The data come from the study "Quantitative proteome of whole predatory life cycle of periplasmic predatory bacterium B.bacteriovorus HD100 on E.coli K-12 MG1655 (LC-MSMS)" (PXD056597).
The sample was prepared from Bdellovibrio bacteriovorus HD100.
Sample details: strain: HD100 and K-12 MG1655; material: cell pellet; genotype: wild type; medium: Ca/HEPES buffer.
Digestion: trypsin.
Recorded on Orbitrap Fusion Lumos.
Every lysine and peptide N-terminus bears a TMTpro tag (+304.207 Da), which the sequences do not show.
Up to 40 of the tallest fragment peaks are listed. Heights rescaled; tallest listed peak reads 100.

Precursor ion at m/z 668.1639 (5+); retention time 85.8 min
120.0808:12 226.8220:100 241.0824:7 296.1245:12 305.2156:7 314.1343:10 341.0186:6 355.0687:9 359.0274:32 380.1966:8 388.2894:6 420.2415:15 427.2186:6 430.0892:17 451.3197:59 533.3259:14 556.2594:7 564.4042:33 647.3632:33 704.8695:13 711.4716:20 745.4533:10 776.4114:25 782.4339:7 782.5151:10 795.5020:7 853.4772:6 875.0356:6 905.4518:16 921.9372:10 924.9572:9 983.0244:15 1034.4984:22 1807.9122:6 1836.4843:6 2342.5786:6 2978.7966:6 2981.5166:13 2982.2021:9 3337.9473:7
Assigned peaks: y1 451.3197, y2 564.4042, y3 711.4716, y4 782.5151, y8++ 795.5020, b1 420.2415, b2 533.3259, b3 647.3632, b4 776.4114, b5 905.4518, b6 1034.4984, int(EPS-H2O) 296.1245, int(EPS) 314.1343, int(PSEI) 427.2186, int(PSEIE) 556.2594, int(SKFD) 782.4339, F immonium 120.0808, tag ion 305.2156
First choice: DLNEEEPSEIEASKFDLAFIK
Match probability: 0.99
Chemical formula: C132[13C]21H241N27[15N]6O48
Calculated monoisotopic mass: 3335.7958 Da
Error: -3.8 ppm
Share of listed intensity explained: 51%
Bond coverage: 11 of 20
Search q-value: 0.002
Organism: Bdellovibrio bacteriovorus
Observed mass: 3335.783 Da
Order not fixed by the main ion series: P7-S13, K14-L17